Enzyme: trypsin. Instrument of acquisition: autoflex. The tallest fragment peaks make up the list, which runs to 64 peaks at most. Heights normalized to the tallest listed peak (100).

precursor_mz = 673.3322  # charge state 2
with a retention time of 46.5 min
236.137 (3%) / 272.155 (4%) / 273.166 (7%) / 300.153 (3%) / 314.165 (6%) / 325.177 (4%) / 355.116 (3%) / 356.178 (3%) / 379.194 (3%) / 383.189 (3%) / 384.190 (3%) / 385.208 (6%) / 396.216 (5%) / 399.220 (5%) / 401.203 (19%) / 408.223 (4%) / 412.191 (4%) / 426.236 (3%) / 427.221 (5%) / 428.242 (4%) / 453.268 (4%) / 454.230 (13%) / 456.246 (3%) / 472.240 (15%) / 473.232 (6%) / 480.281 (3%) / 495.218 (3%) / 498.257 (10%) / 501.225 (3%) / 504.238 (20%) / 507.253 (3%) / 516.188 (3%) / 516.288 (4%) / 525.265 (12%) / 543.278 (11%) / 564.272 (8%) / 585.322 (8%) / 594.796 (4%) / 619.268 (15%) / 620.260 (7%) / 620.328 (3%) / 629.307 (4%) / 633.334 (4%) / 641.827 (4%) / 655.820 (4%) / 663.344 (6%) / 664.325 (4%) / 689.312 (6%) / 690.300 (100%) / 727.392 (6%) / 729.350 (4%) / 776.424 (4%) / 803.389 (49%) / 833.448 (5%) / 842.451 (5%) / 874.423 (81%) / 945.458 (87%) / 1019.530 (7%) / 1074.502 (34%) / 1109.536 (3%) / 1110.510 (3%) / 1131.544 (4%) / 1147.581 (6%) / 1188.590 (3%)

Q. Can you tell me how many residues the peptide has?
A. 13 residues.

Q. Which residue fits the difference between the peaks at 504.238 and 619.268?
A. They sit 115.030 apart, and that matches aspartate (D) (residue mass 115.027).

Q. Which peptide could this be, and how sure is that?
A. ASLEAAIADAEQ[Deamidated]R 95%

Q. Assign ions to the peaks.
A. 504.24 -> y4, 619.27 -> y5, 690.30 -> y6, 803.39 -> y7, 874.42 -> y8, 945.46 -> y9, 473.23 -> y9++, 1074.50 -> y10, 272.16 -> b3, 401.20 -> b4, 472.24 -> b5, 543.28 -> b6, 727.39 -> b8, 629.31 -> y12-NH3++, 383.19 -> b4-H2O, 454.23 -> b5-H2O, 525.27 -> b6-H2O, 664.33 -> precursor-H2O++, 300.15 -> int(IAD), 385.21 -> int(LEAA)

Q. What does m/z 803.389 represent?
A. What appears at m/z 803.389 is y7, namely the last 7 residues (IADAEQR), charge 1+.

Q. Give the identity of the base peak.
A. Ion: y6. m/z: 690.300. Corresponds to the last 6 residues (ADAEQR), charge 1+.

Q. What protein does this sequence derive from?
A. Keratin, type II cytoskeletal 8 (KRT8, P05787), residues 329 to 341.